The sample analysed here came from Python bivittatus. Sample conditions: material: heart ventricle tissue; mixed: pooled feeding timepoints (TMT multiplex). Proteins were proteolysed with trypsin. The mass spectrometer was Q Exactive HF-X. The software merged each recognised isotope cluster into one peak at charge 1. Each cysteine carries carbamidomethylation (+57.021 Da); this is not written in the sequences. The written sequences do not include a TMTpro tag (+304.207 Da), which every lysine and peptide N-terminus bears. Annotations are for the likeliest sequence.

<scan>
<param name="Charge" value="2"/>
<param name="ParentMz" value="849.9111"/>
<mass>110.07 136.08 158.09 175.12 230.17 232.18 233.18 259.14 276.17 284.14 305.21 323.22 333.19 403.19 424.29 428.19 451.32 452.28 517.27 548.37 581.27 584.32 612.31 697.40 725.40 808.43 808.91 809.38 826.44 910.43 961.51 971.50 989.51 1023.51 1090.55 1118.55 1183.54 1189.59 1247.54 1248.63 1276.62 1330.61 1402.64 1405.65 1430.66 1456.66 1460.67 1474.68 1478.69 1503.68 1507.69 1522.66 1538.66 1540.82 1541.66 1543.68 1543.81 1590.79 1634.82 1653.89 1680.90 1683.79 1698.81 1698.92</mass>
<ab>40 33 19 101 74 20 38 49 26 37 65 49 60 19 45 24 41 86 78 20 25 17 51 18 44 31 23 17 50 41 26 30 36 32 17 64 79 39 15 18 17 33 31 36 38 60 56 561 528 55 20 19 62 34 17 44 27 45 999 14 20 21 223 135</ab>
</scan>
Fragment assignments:
mz,ion
136.08,Imm-Y
158.09,y1-NH3
175.12,y1
259.14,y2-NH3
276.17,y2
305.21,intact tag
424.29,a1
428.19,y7-H2O++
452.28,b1
517.27,y5-CH4SO
581.27,y5
584.32,a2
612.31,b2
697.40,a3
725.40,b3
808.43,b4-H2O
809.38,y7-CH4SO
826.44,b4
910.43,y8-CH4SO
961.51,a5
971.50,b5-H2O
989.51,b5
1023.51,y9-CH4SO
1090.55,a6
1118.55,b6
1183.54,y10-CH4SO
1189.59,b7
1247.54,y10
1248.63,a8
1276.62,b8
1405.65,b9-H2O
1698.81,prec
Best candidate: FCLTYEASM[Oxidation]TR
Confidence: 0.99
Mods: oxidation on M9
Monoisotopic mass: 1697.8078 Da
Explained intensity: 31%
Bond coverage: 10 of 10
Observed mass: 1697.808 Da